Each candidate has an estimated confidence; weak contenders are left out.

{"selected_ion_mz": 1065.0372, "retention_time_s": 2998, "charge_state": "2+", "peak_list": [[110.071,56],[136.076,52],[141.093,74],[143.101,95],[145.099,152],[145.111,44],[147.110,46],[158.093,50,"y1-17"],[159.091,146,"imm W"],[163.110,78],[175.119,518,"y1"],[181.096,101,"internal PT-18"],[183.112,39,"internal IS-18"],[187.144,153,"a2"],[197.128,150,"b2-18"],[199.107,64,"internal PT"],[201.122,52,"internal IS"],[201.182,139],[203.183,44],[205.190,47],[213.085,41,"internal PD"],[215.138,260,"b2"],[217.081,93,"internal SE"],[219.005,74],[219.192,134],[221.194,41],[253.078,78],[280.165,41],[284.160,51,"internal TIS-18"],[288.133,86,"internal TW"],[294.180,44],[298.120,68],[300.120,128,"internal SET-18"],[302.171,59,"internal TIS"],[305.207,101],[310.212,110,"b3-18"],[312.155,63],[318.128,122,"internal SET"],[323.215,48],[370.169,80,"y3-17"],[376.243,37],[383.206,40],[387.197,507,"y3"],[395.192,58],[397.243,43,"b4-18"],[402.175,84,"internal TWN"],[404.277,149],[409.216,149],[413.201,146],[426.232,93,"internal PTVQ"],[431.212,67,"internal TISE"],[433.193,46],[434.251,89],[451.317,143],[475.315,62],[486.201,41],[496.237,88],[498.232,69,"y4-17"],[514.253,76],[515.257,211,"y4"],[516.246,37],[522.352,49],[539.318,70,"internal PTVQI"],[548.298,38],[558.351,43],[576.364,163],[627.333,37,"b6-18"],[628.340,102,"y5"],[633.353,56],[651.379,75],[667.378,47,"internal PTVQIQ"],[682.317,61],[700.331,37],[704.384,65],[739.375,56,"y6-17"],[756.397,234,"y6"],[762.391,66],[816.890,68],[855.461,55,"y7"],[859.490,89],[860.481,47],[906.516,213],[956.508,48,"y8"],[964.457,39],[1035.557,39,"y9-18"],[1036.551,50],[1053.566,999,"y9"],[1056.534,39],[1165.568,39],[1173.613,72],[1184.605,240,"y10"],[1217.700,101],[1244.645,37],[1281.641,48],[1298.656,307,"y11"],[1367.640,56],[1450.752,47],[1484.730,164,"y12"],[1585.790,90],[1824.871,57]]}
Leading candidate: ITISETWNMPTVQIQPDR [near certain, 99%]
Mods: none
Molecular formula: C93H149N25O30S
Monoisotopic mass: 2128.0623 Da
Error: -1.1 ppm
Share of listed intensity explained: 57%
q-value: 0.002
Protein: Putative basement membrane-specific heparan sulfate proteoglycan core protein isoform X11 (C7M84_005268, A0A3R7SUV3)
Residues the ladder does not order: I1-T2, I3-T6, P16-D17

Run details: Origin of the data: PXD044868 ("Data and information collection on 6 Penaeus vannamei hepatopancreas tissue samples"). Organism(s): Penaeus vannamei. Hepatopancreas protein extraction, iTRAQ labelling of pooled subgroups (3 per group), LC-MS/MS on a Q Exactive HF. The sample: material: hepatopancreas; treatment: white spot syndrome virus infection; time: 12 h post infection. Proteolytic enzyme: trypsin. The experiment used Q Exactive HF as its mass spectrometer.